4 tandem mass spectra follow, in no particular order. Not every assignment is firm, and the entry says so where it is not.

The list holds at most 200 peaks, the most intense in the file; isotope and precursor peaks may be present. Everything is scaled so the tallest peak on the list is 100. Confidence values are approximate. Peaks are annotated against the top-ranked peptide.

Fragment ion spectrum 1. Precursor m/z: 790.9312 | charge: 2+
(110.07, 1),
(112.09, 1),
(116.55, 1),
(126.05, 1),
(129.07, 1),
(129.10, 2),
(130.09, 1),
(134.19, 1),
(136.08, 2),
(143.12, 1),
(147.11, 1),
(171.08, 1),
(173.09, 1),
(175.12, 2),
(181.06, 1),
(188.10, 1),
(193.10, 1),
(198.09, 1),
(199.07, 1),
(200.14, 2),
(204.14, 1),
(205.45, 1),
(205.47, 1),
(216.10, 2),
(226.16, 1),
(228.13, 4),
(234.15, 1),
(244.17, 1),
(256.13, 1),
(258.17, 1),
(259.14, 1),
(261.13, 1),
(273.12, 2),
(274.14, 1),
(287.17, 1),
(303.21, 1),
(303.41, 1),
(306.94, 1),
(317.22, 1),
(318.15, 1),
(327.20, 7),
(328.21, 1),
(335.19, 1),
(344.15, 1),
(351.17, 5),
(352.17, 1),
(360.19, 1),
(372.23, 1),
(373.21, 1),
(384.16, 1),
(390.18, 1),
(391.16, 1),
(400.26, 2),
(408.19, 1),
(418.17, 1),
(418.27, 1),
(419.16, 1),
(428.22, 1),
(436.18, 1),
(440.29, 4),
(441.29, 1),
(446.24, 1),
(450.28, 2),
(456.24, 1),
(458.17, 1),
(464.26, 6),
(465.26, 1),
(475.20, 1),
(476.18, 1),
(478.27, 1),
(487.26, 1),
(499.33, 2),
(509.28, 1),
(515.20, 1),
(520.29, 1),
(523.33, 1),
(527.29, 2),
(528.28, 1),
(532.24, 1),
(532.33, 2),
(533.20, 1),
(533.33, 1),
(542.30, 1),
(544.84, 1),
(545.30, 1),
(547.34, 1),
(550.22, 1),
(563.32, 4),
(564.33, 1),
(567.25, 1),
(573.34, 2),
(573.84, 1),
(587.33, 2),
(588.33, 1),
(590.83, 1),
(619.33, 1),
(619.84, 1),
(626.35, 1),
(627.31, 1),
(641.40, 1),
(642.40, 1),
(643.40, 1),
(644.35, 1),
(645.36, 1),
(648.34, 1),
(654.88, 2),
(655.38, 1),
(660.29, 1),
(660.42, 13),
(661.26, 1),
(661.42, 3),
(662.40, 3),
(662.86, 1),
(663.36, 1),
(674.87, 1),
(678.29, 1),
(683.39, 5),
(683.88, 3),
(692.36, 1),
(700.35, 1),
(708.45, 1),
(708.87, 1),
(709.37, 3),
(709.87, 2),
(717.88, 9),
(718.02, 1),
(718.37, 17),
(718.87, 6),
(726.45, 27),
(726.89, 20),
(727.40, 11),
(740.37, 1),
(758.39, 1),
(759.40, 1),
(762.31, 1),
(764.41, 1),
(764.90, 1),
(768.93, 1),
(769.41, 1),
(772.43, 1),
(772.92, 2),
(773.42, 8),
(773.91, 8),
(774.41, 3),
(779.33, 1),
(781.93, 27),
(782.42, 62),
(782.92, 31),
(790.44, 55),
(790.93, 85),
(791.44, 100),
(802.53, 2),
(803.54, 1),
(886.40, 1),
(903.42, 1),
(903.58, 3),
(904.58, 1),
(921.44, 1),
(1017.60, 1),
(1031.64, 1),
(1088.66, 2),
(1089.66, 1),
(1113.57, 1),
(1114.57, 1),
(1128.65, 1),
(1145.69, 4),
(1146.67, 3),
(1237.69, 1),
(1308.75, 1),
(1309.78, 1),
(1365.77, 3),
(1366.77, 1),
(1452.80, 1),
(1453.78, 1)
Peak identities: 112.09 [immonium R-NH3]; 129.10 [y1-H2O]; 130.09 [y1-NH3]; 136.08 [immonium Y]; 147.11 [y1]; 188.10 [a2]; 198.09 [b2-H2O]; 199.07 [b2-NH3]; 216.10 [b2]; 226.16 [internal TK[Methyl]-H2O]; 244.17 [internal TK[Methyl]]; 273.12 [b3]; 303.21 [y2]; 372.23 [internal QTK[Methyl]]; 408.19 [a4]; 418.17 [b4-H2O]; 419.16 [b4-NH3]; 436.18 [b4]; 450.28 [y3]; 475.20 [b5-H2O]; 476.18 [b5-NH3]; 533.20 [b6-NH3]; 544.84 [y9++]; 550.22 [b6]; 573.34 [y10++]; 573.84 [y10++ 13C]; 654.88 [y11++]; 655.38 [y11++ 13C]; 660.42 [y5]; 661.26 [b7-NH3]; 661.42 [y5 13C]; 674.87 [y12-NH3++]; 678.29 [b7]; 683.39 [y12++]; 708.87 [b13-H2O++]; 709.37 [b13-NH3++]; 709.87 [b13-NH3++ 13C]; 717.88 [b13++]; 762.31 [b8-NH3]; 779.33 [b8]; 781.93 [parent-H2O++]; 782.42 [parent-NH3++]; 782.92 [parent-NH3++ 13C]; 790.93 [parent++]; 791.44 [parent++ 13C]; 802.53 [y6]; 803.54 [y6 13C]; 903.42 [b9-H2O]; 903.58 [y7]; 904.58 [y7 13C]; 921.44 [b9]; 1031.64 [y8]; 1088.66 [y9]; 1089.66 [y9 13C]; 1113.57 [b11-H2O]; 1114.57 [b11-NH3]; 1128.65 [y10-NH3]; 1145.69 [y10]; 1308.75 [y11]; 1365.77 [y12]; 1366.77 [y12 13C]; 1452.80 [y13]
Peptide matches:
* QSGYGGQTK[Methyl]PIFRK (strong, 90%)
Mods: methylation on K9
Theoretical neutral mass: 1579.8471 Da
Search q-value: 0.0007
Order taken from the database: P10-I11

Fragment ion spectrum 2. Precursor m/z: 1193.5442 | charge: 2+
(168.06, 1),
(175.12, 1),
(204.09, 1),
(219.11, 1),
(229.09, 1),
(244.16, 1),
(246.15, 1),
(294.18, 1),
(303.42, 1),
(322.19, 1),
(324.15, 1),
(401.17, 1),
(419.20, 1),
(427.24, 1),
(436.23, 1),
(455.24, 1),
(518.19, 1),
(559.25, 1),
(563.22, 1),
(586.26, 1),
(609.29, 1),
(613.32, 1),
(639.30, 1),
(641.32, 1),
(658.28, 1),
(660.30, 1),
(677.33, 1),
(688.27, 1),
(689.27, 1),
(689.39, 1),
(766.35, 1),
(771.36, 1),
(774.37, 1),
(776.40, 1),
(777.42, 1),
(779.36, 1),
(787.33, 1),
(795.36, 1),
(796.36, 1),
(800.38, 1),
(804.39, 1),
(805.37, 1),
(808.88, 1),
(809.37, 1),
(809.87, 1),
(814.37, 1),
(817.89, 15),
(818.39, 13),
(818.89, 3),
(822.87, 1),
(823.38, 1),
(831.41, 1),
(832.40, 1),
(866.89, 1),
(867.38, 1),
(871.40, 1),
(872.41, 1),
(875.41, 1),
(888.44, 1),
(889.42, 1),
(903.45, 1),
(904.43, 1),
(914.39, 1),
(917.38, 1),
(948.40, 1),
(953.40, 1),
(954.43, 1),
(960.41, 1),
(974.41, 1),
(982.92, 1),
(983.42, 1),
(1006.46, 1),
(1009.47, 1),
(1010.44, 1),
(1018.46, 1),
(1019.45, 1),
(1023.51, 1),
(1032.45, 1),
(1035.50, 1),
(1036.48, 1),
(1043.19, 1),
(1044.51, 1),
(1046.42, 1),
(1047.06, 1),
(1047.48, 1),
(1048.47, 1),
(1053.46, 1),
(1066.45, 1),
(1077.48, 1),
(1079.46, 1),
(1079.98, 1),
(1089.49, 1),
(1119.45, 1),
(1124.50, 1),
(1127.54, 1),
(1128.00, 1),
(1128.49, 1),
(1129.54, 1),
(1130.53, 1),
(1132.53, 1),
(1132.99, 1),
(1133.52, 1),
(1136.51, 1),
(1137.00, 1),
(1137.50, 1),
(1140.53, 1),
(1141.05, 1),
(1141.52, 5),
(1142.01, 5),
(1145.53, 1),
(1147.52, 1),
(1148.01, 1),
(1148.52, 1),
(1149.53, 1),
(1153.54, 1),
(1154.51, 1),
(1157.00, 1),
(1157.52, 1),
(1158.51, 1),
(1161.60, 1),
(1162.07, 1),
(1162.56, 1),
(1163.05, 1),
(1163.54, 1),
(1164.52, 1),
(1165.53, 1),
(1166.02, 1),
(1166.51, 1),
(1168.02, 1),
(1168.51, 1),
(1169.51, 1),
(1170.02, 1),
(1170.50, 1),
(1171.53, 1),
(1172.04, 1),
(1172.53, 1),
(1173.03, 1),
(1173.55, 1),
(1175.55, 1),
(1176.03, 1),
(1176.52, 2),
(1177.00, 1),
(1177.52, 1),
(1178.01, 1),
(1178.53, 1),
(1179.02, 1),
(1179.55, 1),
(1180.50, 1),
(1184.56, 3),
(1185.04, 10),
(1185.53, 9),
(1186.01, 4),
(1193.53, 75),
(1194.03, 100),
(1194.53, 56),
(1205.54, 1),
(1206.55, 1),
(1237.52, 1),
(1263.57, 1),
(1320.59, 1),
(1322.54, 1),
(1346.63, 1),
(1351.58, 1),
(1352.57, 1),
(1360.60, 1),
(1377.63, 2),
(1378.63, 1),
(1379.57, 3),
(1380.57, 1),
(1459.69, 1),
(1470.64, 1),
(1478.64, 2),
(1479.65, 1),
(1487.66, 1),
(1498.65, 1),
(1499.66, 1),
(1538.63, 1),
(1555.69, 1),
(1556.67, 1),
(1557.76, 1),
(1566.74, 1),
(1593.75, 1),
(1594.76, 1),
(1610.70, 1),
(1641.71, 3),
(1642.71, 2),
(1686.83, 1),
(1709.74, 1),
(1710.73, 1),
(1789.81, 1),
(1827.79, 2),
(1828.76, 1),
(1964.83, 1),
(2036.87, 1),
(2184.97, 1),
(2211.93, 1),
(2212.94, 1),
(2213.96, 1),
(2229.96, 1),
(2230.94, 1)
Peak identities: no ion series assigned
Peptide matches: unknown

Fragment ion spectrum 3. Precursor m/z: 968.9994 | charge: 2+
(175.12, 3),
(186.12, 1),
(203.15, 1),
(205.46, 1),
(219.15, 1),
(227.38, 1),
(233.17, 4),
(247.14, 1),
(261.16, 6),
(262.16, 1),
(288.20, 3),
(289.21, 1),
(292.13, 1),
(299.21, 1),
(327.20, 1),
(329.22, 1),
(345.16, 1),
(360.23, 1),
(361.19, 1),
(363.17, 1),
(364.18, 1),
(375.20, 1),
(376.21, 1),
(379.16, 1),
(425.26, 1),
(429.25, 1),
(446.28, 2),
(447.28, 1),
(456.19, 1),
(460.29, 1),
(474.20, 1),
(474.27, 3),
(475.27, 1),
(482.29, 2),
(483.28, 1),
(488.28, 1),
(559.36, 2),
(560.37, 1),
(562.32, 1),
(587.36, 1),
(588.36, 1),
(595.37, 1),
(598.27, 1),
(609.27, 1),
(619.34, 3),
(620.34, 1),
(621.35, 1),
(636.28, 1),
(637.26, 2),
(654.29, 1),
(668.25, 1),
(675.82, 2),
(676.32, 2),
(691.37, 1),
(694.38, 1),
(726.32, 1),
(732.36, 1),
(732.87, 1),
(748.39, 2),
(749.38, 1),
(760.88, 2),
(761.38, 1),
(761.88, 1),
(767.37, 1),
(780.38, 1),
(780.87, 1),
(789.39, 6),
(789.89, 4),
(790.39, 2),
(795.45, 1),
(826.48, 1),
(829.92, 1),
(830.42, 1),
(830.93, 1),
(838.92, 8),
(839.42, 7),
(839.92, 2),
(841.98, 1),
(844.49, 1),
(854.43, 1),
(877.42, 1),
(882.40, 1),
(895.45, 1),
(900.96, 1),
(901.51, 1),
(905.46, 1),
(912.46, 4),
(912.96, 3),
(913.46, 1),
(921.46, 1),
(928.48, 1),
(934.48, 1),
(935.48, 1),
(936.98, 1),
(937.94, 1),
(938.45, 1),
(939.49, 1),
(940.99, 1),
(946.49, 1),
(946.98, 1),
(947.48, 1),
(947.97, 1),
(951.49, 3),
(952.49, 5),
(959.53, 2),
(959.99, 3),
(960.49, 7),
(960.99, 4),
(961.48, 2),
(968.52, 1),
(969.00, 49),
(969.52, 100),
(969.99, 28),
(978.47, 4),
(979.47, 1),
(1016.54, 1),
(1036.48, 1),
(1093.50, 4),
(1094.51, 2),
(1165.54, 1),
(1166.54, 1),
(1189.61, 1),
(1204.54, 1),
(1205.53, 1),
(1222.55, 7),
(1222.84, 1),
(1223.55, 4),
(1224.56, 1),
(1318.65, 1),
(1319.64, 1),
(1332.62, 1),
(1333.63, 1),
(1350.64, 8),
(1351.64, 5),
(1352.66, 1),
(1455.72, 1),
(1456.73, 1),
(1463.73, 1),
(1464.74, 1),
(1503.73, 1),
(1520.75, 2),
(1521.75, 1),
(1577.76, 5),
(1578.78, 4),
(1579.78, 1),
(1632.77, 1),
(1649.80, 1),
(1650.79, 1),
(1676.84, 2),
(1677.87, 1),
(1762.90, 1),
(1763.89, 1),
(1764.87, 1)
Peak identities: 175.12 [y1]; 219.15 [internal FV-CO]; 233.17 [a2]; 247.14 [internal FV]; 261.16 [b2]; 262.16 [b2 13C]; 288.20 [y2]; 289.21 [y2 13C]; 299.21 [internal GIK]; 327.20 [internal VGGI]; 360.23 [b3]; 361.19 [internal FVGG]; 446.28 [a5]; 447.28 [a5 13C]; 474.27 [b5]; 475.27 [b5 13C]; 482.29 [y3]; 559.36 [a6]; 560.37 [a6 13C]; 587.36 [b6]; 588.36 [b6 13C]; 619.34 [y4]; 620.34 [y4 13C]; 621.35 [y4 13C2]; 675.82 [y10++]; 676.32 [y10++ 13C]; 732.36 [y11++]; 732.87 [y11++ 13C]; 748.39 [y5]; 760.88 [y12++]; 761.38 [y12++ 13C]; 761.88 [y12++ 13C2]; 780.38 [y13-H2O++]; 780.87 [y13-NH3++]; 789.39 [y13++]; 789.89 [y13++ 13C]; 790.39 [y13++ 13C2]; 826.48 [b8-H2O]; 829.92 [y14-H2O++]; 830.42 [y14-H2O++ 13C]; 838.92 [y14++]; 839.42 [y14++ 13C]; 839.92 [y14++ 13C2]; 844.49 [b8]; 877.42 [y6]; 912.46 [y15++]; 912.96 [y15++ 13C]; 913.46 [y15++ 13C2]; 959.53 [b9]; 959.99 [parent-H2O++]; 960.49 [parent-NH3++]; 960.99 [parent-NH3++ 13C]; 961.48 [parent-NH3++ 13C2]; 969.00 [parent++]; 978.47 [y7]; 979.47 [y7 13C]; 1093.50 [y8]; 1094.51 [y8 13C]; 1189.61 [b11]; 1204.54 [y9-H2O]; 1205.53 [y9-NH3]; 1222.55 [y9]; 1223.55 [y9 13C]; 1224.56 [y9 13C2]; 1318.65 [b12]; 1332.62 [y10-H2O]; 1333.63 [y10-NH3]; 1350.64 [y10]; 1351.64 [y10 13C]; 1352.66 [y10 13C2]; 1455.72 [b13]; 1456.73 [b13 13C]; 1463.73 [y11]; 1464.74 [y11 13C]; 1503.73 [y12-NH3]; 1520.75 [y12]; 1521.75 [y12 13C]; 1577.76 [y13]; 1578.78 [y13 13C]; 1579.78 [y13 13C2]; 1632.77 [b14-NH3]; 1649.80 [b14]; 1650.79 [b14 13C]; 1676.84 [y14]; 1762.90 [b15]
Peptide matches:
* IFVGGIKEDTEEHH[Carbamidomethyl]LR (very weak, 30%)
* LFVGGIKEDTEEHH[Carbamidomethyl]LR (very weak, 30%)
* IFVGGIKEDTEEH[Carbamidomethyl]HLR (very weak, 15%)

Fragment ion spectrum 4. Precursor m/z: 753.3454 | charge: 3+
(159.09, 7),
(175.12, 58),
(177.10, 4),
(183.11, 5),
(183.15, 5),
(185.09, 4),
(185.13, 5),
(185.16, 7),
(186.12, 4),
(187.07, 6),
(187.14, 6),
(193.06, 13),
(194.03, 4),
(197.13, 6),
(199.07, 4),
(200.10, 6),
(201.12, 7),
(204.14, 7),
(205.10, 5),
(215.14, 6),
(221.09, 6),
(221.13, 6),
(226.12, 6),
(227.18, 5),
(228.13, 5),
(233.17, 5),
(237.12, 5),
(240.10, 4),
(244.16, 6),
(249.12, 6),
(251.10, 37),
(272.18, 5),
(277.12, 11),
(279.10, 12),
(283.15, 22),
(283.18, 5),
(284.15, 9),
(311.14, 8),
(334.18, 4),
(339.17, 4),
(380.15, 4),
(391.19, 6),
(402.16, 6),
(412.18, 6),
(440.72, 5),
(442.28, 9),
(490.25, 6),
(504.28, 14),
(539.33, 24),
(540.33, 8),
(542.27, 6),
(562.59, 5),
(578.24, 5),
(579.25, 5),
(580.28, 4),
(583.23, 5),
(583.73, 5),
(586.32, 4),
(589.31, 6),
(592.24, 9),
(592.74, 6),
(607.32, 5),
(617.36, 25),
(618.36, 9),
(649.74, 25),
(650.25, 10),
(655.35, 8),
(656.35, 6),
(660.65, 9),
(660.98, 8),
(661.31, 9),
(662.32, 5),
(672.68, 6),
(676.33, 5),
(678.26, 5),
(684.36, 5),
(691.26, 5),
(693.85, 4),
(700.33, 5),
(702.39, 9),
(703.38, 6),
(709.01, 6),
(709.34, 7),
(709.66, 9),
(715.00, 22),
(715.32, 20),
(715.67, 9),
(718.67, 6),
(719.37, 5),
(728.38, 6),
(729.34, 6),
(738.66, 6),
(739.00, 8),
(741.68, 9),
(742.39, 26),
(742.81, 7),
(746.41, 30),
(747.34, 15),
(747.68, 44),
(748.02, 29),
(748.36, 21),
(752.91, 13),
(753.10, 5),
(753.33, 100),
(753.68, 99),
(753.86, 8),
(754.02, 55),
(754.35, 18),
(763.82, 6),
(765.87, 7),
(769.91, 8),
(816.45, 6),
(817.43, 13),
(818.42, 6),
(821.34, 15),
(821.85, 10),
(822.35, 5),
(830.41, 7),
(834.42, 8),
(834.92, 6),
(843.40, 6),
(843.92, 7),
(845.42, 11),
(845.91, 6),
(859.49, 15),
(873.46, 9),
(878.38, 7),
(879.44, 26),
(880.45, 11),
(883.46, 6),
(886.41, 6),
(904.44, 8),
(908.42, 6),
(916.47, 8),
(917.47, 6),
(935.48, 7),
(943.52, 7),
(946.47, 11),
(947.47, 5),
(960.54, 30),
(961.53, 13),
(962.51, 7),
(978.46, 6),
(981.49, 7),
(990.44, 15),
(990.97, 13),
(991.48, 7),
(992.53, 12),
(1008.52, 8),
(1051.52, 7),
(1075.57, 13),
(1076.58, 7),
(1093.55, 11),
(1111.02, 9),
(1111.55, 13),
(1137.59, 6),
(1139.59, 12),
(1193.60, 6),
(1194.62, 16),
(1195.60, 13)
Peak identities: 175.12 [y1]; 251.10 [a2]; 279.10 [b2]; 391.19 [y3]; 504.28 [y4]; 583.23 [b9-H2O++]; 583.73 [b9-H2O++ 13C]; 586.32 [y10-NH3++]; 592.24 [b9++]; 592.74 [b9++ 13C]; 617.36 [y5]; 649.74 [b10++]; 650.25 [b10++ 13C]; 660.65 [y16+++]; 660.98 [y16+++ 13C]; 661.31 [y16+++ 13C2]; 691.26 [b11-H2O++]; 715.00 [y17+++]; 746.41 [y6]; 747.34 [parent-H2O+++]; 747.68 [parent-NH3+++]; 821.34 [b13++]; 821.85 [b13++ 13C]; 822.35 [b13++ 13C2]; 859.49 [y7]; 908.42 [y15-NH3++]; 943.52 [y8-NH3]; 960.54 [y8]; 1075.57 [y9]; 1076.58 [y9 13C]
Peptide matches:
* DYFEEYGKIDTIEIITDR, carrying a calcium ion in place of two protons (+37.947 Da) at an undetermined site (strong, 90%)
From protein: Heterogeneous nuclear ribonucleoproteins A2/B1 (HNRNPA2B1, P22626)

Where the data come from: Organism: Homo sapiens. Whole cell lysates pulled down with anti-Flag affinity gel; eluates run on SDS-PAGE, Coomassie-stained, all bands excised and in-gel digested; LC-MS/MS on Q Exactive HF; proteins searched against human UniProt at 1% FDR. Sample details: material: cells; extract: anti-Flag immunoprecipitation. Protease for the digest: trypsin. Fragmentation was carried out by HCD, with Q Exactive HF as the instrument.